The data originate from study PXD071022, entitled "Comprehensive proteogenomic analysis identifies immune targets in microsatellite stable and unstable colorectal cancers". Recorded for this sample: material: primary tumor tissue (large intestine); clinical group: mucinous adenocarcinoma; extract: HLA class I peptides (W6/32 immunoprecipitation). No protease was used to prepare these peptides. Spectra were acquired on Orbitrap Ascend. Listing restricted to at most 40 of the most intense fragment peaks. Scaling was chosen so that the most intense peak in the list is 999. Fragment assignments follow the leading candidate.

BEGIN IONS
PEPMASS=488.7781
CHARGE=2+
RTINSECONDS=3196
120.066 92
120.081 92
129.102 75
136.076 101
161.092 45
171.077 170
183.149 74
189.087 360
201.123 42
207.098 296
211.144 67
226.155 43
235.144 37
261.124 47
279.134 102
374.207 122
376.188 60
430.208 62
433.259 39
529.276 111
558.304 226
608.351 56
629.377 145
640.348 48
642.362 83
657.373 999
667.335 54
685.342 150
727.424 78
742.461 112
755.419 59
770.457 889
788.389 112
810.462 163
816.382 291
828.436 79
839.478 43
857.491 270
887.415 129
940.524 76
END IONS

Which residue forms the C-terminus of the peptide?
That is threonine (T).

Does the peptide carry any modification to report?
None to report.

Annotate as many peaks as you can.
120.066 [y(1)+]; 120.081 [imm. F]; 189.087 [y(2)-H2O+]; 201.123 [IS internal]; 207.098 [y(2)+]; 226.155 [b(2)+]; 430.208 [PFGQ internal]; 529.276 [PFGQV internal]; 558.304 [b(5)+]; 629.377 [a(6)+]; 640.348 [b(6)-NH3+]; 642.362 [PFGQVI internal]; 657.373 [b(6)+]; 742.461 [a(7)+]; 770.457 [b(7)+]; 839.478 [b(8)-H2O+]; 857.491 [b(8)+]

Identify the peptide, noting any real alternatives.
* KPFGQVIST 99%

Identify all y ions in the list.
y1 and y2.

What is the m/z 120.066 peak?
Peak at m/z 120.066, assigned y(1)+: the last residue (T), charge 1+.

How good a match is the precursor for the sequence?
m/z calculated: 488.7767. Resulting error: +2.8 ppm.